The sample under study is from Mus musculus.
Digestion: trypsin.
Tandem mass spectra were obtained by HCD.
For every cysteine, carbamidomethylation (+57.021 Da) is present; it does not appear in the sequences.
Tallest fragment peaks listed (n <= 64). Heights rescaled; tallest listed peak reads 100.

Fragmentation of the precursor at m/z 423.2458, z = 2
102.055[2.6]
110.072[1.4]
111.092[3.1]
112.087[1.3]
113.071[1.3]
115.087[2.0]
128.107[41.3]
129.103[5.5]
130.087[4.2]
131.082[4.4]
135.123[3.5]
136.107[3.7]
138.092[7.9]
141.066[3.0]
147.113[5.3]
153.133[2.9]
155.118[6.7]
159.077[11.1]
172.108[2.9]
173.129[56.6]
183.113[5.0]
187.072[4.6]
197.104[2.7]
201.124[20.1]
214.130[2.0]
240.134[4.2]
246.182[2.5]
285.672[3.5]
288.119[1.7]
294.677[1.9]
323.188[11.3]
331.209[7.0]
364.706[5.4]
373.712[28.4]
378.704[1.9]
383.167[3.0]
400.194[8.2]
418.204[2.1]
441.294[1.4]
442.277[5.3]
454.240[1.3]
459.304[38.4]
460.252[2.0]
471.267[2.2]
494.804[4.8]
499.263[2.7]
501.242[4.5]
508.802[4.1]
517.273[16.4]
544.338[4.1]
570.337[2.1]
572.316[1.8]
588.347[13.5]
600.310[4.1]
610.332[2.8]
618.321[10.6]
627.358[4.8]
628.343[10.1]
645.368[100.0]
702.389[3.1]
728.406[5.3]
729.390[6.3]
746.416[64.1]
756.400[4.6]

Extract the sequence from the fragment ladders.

The 2+ precursor at m/z 423.2458 corresponds to a neutral mass of 844.477 Da.

y ions in order from the C-terminus, measured from water plus a proton (19.018):
y1 147.113: +128.095 = K
y2 246.182: +99.069 = V
y4 459.304: +213.122 = perhaps G + R, or N + V (order unknown)
y5 588.347: +129.043 = E
y6 645.368: +57.021 = G
y7 746.416: +101.048 = T
Whole peptide (MH+) minus the last y ion: 99.07 = V

b ions in order from the N-terminus, measured from a proton (1.007):
b2 201.124: +200.117 = perhaps L/I + S, or T + V (order unknown)
b(n) 600.310: +399.186 = an unresolved gap
The gap from the last b ion to the whole peptide (MH+, less water) is 227.16, which corresponds to perhaps K + V (order unknown)

So far the sequence reads VTGE(213.122 Da)VK, with masses in place of the unread parts.

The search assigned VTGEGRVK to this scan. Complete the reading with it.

213.122 = GR (calculated 213.123)
Total: 844.477 Da calculated, 844.477 Da from the precursor.

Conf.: 99%
Matched peaks:
102.055,imm(E)
112.087,imm(R-NH3)
129.103,y1-H2O
130.087,y1-NH3
131.082,internal TG-CO
141.066,internal TG-H2O
147.113,y1
159.077,internal TG
173.129,a2
183.113,b2-H2O
187.072,internal GE
201.124,b2
214.130,internal GR
240.134,b3-H2O
246.182,y2
285.672,y5-H2O^2
288.119,internal TGE
294.677,y5^2
323.188,y6^2
364.706,y7-H2O^2
373.712,y7^2
400.194,internal GEGR
441.294,y4-H2O
442.277,y4-NH3
459.304,y4
570.337,y5-H2O
572.316,a6
588.347,y5
600.310,b6
627.358,y6-H2O
628.343,y6-NH3
645.368,y6
728.406,y7-H2O
729.390,y7-NH3
746.416,y7